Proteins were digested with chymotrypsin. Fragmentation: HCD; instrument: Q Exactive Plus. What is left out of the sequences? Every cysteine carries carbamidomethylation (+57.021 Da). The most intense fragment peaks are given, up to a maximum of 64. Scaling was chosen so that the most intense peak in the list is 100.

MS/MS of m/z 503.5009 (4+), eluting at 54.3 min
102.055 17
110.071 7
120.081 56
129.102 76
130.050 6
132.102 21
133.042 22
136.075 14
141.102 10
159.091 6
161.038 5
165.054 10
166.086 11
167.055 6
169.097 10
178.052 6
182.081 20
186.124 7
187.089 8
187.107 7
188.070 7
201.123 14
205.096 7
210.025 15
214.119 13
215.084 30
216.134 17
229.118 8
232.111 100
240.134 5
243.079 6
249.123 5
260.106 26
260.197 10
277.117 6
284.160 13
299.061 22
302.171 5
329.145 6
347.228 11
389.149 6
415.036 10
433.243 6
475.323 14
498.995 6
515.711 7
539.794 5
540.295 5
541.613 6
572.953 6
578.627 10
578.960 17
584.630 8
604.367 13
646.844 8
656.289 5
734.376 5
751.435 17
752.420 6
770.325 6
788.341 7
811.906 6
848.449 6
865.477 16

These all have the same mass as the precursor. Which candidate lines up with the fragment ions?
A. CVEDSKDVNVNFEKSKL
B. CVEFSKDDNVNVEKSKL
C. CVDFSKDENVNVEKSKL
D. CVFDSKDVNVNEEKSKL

CVEDSKDVNVNFEKSKL, listed as A. Series b and y, matched ions: 14 for A, 9 for B, 7 for C and 7 for D.

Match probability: 0.99
Fragment annotation:
- immonium E, 102.055
- immonium F, 120.081
- y1, 132.102
- a1, 133.042
- internal VN-CO, 186.124
- internal VE-CO, 201.123
- internal VN, 214.119
- internal SK, 216.134
- internal VE, 229.118
- a2, 232.111
- internal FE-CO, 249.123
- b2, 260.106
- y2, 260.197
- internal FE, 277.117
- internal DVN, 329.145
- y3, 347.228
- b3, 389.149
- y7²⁺, 433.243
- y4, 475.323
- precursor-H2O⁴⁺, 498.995
- b9-NH3²⁺, 515.711
- y9²⁺, 539.794
- y9²⁺ 13C, 540.295
- y14³⁺, 541.613
- y15³⁺, 584.630
- y5, 604.367
- y11²⁺, 646.844
- y6, 751.435
- y7-NH3, 848.449
- y7, 865.477